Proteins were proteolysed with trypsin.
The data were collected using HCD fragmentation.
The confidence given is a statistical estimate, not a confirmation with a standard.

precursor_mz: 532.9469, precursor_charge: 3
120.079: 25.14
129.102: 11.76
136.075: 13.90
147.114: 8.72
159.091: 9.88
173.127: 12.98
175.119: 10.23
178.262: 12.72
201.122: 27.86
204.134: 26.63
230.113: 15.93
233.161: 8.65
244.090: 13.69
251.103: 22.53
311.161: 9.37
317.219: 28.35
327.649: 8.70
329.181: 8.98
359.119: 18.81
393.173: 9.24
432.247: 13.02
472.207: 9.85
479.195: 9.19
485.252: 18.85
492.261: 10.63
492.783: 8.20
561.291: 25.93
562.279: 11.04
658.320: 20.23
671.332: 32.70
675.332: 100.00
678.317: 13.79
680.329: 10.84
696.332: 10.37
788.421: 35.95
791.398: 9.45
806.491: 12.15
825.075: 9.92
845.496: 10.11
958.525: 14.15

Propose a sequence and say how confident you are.
1. VTQYFGLLNEDLGK: 0.99

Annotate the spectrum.
120.079 imm. F | 129.102 y1-H2O | 136.075 imm. Y | 147.114 y1 | 173.127 a2 | 201.122 b2 | 204.134 y2 | 230.113 int. TQ | 317.219 y3 | 329.181 b3 | 359.119 int. NED | 432.247 y4 | 472.207 int. LNED | 561.291 y5 | 675.332 y6 | 678.317 b6-H2O | 696.332 b6 | 788.421 y7 | 791.398 b7-H2O | 958.525 y9

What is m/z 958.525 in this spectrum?
The signal at m/z 958.525 is annotated y9: the last 9 residues (GLLNEDLGK), charge 1+.

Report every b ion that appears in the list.
b2, b3 and b6.